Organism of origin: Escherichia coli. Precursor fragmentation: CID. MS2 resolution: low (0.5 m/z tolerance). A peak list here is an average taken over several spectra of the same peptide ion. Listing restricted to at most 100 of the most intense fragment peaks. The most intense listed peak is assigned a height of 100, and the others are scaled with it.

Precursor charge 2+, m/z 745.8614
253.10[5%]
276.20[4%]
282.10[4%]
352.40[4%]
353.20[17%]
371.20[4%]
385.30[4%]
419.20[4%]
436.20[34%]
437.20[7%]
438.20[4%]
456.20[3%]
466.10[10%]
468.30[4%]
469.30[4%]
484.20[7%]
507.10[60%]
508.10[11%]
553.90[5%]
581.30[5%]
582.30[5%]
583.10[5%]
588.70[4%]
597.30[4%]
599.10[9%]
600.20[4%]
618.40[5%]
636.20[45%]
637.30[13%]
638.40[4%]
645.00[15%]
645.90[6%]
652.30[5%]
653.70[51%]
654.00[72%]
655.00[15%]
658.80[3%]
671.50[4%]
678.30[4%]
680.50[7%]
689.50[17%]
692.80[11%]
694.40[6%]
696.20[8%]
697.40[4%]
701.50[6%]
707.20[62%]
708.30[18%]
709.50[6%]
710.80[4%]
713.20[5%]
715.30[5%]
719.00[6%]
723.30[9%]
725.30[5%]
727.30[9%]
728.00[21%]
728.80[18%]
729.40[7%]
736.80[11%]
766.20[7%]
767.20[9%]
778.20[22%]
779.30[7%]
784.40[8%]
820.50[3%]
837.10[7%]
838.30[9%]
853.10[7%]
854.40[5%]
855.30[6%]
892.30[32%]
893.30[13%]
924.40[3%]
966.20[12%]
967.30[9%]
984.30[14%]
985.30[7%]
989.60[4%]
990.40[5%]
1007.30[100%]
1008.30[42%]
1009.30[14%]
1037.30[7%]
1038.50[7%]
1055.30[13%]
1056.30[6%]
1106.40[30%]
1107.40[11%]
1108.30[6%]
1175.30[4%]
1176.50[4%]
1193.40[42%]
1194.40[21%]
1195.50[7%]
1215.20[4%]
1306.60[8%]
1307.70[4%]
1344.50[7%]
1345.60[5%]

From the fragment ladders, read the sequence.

The neutral mass of the precursor (m/z 745.8614, 2+) is 1489.708 Da.

y series, reading in from the C-terminus, initial value water plus a proton (19.018):
y2 276.20: +257.18 = perhaps A + W, or E + K/Q, or R + T (order unknown)
y ion 436.20: +160.00 = perhaps C + G (order unknown)
y ion 507.10: +70.90 = A
y ion 636.20: +129.10 = E
y ion 707.20: +71.00 = A
y ion 778.20: +71.00 = A
y ion 892.30: +114.10 = N
y ion 1007.30: +115.00 = D
y ion 1106.40: +99.10 = V
y ion 1193.40: +87.00 = S
y ion 1306.60: +113.20 = L/I
Subtracting the last y ion from MH+: 184.12 = perhaps A + L/I, or P + S (order unknown)

Take a proton (1.007) as the start and read the b series from the N-terminus:
b ion 484.20: +483.19 = unidentified residues
b ion 599.10: +114.90 = D
b ion 713.20: +114.10 = N
b ion 784.40: +71.20 = A
b ion 855.30: +70.90 = A
b ion 984.30: +129.00 = E
b ion 1055.30: +71.00 = A
b ion 1344.50: +289.20 = perhaps C + W (order unknown)
From: last b ion; to: whole peptide (MH+ - H2O); difference: 128.20 = K/Q

The complement of y 276.20 lies 128.98 from b 1344.50: E

Together the steps give {184.12}LSVDNAAEA{160.00}E(K/Q), with each open stretch written as its mass. Read L as L or I.

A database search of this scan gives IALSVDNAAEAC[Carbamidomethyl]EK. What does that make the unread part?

184.12 = IA (calculated 184.121)
160.00 = C[Carbamidomethyl] (calculated 160.031)
Its calculated mass is 1489.708 Da, and the precursor gives 1489.708.

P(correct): 99%
Peak annotations:
276.20  y2
436.20  y3
437.20  y3+i
456.20  a5
466.10  b5-H2O
484.20  b5
507.10  y4
508.10  y4+i
581.30  b6-H2O
599.10  b6
600.20  b6+i
636.20  y5
637.30  y5+i
654.00  y12(2+)
689.50  y13(2+)
696.20  b7-NH3
707.20  y6
708.30  y6+i
713.20  b7
736.80  precursor-H2O(2+)
767.20  b8-NH3
778.20  y7
779.30  y7+i
784.40  b8
838.30  b9-NH3
855.30  b9
892.30  y8
893.30  y8+i
984.30  b10
985.30  b10+i
1007.30  y9
1008.30  y9+i
1038.50  b11-NH3
1055.30  b11
1056.30  b11+i
1106.40  y10
1107.40  y10+i
1175.30  y11-H2O
1193.40  y11
1194.40  y11+i
1306.60  y12
1307.70  y12+i
1344.50  b13
1345.60  b13+i